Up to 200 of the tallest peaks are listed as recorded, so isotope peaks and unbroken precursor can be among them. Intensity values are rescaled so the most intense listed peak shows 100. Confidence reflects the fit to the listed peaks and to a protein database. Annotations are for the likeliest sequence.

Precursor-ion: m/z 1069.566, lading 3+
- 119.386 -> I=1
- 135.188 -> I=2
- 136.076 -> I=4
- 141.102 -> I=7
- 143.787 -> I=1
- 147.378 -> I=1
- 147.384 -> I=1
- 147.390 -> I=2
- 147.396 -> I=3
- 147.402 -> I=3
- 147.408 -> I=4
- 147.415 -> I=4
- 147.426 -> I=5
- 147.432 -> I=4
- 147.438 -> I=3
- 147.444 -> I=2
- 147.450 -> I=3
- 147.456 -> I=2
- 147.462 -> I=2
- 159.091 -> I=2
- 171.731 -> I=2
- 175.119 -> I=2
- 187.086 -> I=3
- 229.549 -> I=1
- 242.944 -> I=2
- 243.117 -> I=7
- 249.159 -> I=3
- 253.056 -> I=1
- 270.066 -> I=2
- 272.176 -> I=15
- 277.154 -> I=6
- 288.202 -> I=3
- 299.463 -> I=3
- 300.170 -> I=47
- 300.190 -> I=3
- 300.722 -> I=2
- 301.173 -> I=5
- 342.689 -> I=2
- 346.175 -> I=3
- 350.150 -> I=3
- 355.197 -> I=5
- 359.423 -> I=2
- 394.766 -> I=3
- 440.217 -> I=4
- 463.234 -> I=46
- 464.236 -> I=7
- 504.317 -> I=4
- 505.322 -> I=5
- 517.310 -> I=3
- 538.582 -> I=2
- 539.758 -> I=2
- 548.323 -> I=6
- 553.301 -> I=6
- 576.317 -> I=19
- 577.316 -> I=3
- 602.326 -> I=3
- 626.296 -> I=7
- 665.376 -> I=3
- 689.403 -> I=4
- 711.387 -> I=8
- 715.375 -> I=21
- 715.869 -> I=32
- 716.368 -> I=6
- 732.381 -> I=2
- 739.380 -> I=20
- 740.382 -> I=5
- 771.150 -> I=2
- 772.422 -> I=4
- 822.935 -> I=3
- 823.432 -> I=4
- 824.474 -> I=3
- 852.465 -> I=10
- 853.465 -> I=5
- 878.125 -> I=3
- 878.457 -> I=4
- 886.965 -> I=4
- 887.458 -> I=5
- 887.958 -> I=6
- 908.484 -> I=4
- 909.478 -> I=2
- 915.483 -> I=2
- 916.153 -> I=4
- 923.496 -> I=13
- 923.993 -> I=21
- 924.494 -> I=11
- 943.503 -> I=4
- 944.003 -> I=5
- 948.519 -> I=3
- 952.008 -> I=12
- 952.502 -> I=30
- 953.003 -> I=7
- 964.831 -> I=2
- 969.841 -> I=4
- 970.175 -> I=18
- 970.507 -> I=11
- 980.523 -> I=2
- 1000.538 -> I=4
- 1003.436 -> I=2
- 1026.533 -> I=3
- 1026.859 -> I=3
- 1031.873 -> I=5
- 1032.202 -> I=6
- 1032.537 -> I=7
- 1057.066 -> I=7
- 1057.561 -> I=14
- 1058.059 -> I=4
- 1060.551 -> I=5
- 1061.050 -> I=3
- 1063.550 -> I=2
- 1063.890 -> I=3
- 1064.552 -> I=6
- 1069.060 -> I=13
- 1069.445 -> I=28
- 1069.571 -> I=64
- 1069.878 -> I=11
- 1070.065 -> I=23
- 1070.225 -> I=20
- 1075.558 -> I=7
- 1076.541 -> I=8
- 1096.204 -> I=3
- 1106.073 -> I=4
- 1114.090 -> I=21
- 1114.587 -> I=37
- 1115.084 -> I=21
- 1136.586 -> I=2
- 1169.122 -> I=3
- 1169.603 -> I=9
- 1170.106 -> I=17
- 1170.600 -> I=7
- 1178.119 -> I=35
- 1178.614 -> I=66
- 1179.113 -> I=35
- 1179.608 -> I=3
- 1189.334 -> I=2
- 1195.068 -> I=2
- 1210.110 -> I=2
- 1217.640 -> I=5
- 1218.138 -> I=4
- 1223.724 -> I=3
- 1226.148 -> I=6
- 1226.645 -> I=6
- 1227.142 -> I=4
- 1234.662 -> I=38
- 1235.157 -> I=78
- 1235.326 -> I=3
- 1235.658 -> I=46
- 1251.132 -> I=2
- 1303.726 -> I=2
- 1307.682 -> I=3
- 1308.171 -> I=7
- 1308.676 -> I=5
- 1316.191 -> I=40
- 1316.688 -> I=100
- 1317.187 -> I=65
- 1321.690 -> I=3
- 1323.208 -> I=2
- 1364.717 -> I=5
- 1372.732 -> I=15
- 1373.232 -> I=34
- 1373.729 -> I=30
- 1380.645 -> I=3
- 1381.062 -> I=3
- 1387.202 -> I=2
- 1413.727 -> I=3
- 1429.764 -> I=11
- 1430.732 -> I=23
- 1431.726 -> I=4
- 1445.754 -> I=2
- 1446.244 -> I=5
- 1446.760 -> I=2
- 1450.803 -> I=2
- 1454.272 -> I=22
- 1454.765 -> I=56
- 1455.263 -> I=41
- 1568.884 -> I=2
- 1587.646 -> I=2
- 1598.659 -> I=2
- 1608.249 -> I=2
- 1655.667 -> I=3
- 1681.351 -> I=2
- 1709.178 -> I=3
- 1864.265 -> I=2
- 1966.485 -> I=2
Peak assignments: 175.119 y_1 +R, 288.202 y_2 +L, 517.310 y_4 +TQ, 1075.558 y_9, 602.326 y_10(2+) +K, 715.375 y_12(2+) +PE, 886.965 y_15(2+) +ETI, 943.503 y_16(2+) +I, 1057.066 y_18(2+) +NL, 1114.090 y_19(2+) +N, 1178.119 y_20(2+) +Q, 1234.662 y_21(2+) +L, 1316.191 y_22(2+) +Y, 1372.732 y_23(2+) +L, 1454.272 y_24(2+) +Y, 969.841 y_24(3+), 1031.873 y_25(3+) +W, 300.170 b_2 +IW, 463.234 b_3 +Y, 576.317 b_4 +L, 739.380 b_5 +Y, 852.465 b_6 +L, 980.523 b_7 +Q, 1321.690 b_10 +NNL, 342.689 y_6-H2O(2+), 1169.122 y_20-H2O(2+), 1169.603 y_20-NH3(2+), 1226.148 y_21-NH3(2+), 1307.682 y_22-NH3(2+), 1445.754 y_24-NH3(2+), 1387.202 b_23-H2O(2+), 272.176 a_2, 548.323 a_4, 711.387 a_5, 824.474 a_6, 1069.571 prec(3+), 355.197 internal PEK, 440.217 internal YLY, 553.301 internal YLYL, 626.296 internal WYLY, 136.076 imm(Y), 159.091 imm(W), 301.173 b_2+i, 464.236 b_3+i, 577.316 b_4+i, 740.382 b_5+i, 853.465 b_6+i, 944.003 y_16(2+)+i, 1032.202 y_25(3+)+i, 1032.537 y_25(3+)+2i, 1057.561 y_18(2+)+i, 1058.059 y_18(2+)+2i, 1114.587 y_19(2+)+i, 1115.084 y_19(2+)+2i, 1170.106 y_20-NH3(2+)+i, 1170.600 y_20-NH3(2+)+2i, 1178.614 y_20(2+)+i, 1179.113 y_20(2+)+2i, 1179.608 y_20(2+)+3i, 1226.645 y_21-NH3(2+)+i, 1227.142 y_21-NH3(2+)+2i, 1235.157 y_21(2+)+i, 1235.658 y_21(2+)+2i, 1316.688 y_22(2+)+i, 1317.187 y_22(2+)+2i, 1373.232 y_23(2+)+i, 1373.729 y_23(2+)+2i, 1446.244 y_24-NH3(2+)+i, 1454.765 y_24(2+)+i, 1455.263 y_24(2+)+2i
Top candidate: IWYLYLQNNLIETIPEKPFENATQLR (confidence 0.99)
Modifications: none
Molecular formula: C150H228N36O42
Calculated mass: 3205.6812 Da
Intensity explained: 68%
Residues whose order the peaks leave open: N9-L10, E12-I14, P15-E16, P18-A22, T23-Q24

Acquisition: Precursors were fragmented using HCD. Material: synthetic peptides.